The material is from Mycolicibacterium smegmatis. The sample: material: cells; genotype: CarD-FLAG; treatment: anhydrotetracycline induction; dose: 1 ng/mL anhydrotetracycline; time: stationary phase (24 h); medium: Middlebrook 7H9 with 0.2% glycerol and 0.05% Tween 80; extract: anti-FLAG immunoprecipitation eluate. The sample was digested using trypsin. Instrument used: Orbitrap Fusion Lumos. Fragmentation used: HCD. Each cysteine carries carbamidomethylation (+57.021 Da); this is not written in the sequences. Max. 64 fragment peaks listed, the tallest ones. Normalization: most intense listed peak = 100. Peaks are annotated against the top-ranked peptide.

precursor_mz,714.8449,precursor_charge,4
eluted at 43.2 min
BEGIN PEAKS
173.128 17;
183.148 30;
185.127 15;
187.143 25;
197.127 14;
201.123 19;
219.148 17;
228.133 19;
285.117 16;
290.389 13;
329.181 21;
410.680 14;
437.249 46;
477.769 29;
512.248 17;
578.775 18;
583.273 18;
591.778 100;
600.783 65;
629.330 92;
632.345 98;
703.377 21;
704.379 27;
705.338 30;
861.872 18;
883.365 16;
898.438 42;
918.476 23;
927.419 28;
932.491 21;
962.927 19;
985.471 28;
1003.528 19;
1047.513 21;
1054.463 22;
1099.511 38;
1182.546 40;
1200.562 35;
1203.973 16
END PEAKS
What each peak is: 632.35 y5 | 932.49 y8 | 1003.53 y9 | 927.42 b16^2 | 962.93 b17^2 | 578.78 b11-NH3^2 | 861.87 b15-H2O^2 | 1054.46 b19-H2O^2 | 329.18 int(EKA)
Call: EDAAALHEKAHEMCFIANSVNFPVR
Conf.: 60%
Observed mass: 2855.350 Da